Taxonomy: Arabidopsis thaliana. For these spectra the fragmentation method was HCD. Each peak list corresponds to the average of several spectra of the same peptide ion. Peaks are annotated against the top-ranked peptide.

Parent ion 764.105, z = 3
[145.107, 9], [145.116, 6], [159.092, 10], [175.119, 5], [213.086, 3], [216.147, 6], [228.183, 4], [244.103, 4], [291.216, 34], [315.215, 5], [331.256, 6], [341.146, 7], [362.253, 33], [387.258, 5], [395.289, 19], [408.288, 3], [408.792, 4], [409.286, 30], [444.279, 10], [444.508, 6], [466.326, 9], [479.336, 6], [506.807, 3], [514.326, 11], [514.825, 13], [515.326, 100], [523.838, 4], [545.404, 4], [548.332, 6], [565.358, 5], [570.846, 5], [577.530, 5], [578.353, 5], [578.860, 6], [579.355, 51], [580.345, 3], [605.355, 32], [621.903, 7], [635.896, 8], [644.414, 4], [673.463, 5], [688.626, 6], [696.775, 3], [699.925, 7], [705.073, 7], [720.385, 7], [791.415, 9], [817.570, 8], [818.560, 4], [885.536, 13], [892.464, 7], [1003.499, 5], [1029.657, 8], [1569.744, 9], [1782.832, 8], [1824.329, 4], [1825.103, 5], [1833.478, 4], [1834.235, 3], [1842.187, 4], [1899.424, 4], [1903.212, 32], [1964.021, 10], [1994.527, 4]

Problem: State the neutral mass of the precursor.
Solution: With 1.00728 as the proton mass, (m/z − 1.00728) × 3 = 2289.293 Da.

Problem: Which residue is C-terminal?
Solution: Lysine (K).

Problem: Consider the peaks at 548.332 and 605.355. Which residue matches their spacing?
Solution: The difference is 57.023, which corresponds to glycine (G), residue mass 57.021.

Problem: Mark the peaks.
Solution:
| m/z | ion |
|---|---|
| 291.216 | y_1 |
| 362.253 | y_2 |
| 548.332 | y_3 |
| 605.355 | y_4 |
| 720.385 | y_5 |
| 791.415 | y_6 |
| 892.464 | y_7 |
| 817.570 | b_3 |
| 409.286 | b_3++ |
| 1029.657 | b_5 |
| 515.326 | b_5++ |
| 579.355 | b_6++ |
| 635.896 | b_7++ |
| 699.925 | b_8++ |
| 1003.499 | y_8-NH3 |
| 506.807 | b_5-NH3++ |
| 570.846 | b_6-NH3++ |
| 213.086 | PD internal |
| 341.146 | QPD internal |
| 159.092 | immonium W |
| 145.107 | whole tag |
| 818.560 | b_3 isotope |

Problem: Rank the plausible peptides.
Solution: (+144.10)-K(+144.10)K(+144.10)QPDQLQTADGWAK(+144.10) [99%]

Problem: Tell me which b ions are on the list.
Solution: b3, b5, b6, b7 and b8.

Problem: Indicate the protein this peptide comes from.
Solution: Photosystem I reaction center subunit XI, chloroplastic (PSAL, Q9SUI4), residues 175 to 189.